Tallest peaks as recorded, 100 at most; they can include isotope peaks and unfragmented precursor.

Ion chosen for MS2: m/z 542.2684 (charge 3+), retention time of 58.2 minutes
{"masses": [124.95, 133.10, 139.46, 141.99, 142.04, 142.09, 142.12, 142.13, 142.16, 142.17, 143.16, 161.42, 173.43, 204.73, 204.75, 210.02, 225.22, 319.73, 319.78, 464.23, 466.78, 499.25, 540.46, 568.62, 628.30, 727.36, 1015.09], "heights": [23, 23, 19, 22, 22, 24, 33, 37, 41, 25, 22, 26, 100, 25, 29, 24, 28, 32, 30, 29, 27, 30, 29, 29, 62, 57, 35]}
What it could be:
  VEQLGAEGNVEESQK[Label:13C(6)15N(2)] (confidence 60%)
What each peak is:
628.30 y5
727.36 b7
499.25 y4

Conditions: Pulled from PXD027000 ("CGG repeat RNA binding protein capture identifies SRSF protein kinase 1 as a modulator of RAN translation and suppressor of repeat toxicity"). In terms of species, the sample is from Homo sapiens. Sample details: strain: HEK293T; material: cells; extract: FLAG pull-down of PP7-tagged RNA. Protein digestion was performed with trypsin. Fragmentation was carried out by HCD, with Orbitrap Fusion as the instrument.